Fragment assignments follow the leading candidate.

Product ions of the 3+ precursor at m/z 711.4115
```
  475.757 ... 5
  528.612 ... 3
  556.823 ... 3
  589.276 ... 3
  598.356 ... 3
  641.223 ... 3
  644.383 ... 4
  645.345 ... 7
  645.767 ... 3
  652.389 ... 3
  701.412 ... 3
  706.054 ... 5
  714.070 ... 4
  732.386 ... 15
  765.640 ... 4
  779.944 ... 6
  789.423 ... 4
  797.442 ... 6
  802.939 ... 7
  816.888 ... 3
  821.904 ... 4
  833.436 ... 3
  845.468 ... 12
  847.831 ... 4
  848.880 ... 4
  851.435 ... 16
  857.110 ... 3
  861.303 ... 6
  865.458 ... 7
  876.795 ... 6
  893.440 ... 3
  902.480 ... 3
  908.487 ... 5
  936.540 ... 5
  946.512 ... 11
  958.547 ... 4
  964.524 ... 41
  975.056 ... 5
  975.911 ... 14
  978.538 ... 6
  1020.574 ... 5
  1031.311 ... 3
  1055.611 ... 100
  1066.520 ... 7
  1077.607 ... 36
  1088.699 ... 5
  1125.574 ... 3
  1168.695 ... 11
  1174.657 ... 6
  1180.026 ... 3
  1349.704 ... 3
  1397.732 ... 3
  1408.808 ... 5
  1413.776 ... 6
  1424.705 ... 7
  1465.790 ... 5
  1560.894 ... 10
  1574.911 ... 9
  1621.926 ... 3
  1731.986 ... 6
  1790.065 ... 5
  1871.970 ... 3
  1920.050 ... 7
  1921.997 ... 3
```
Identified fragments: 645.345 y6; 732.386 y7 +S; 845.468 y8 +L; 958.547 y9 +L; 1055.611 y10 +P; 1168.695 y11 +L; 851.435 b9; 964.524 b10 +I; 1077.607 b11 +L; 1174.657 b12 +P; 644.383 b13^2+ +L; 1731.986 y17-17; 833.436 b9-18; 946.512 b10-18
Best match: (+57.02)-VIGGHAGTTILPLLSQLEGAK
How sure: unlikely
Other possibilities: VIGGH(+57.02)AGTTILPLLSQLEGAK, unlikely
The doubt is over which residue is modified.
Observed mass: 2131.213 Da

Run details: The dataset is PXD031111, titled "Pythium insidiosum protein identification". The sample analysed here came from Pythium sp. PV So7. Recorded for this sample: strain: Pi-S; material: cell-free culture filtrate; medium: Sabouraud dextrose broth; time: 7 days; treatment: 37 °C (body temperature). Digestion: trypsin. The instrument used was Bruker Daltonics micrOTOF series.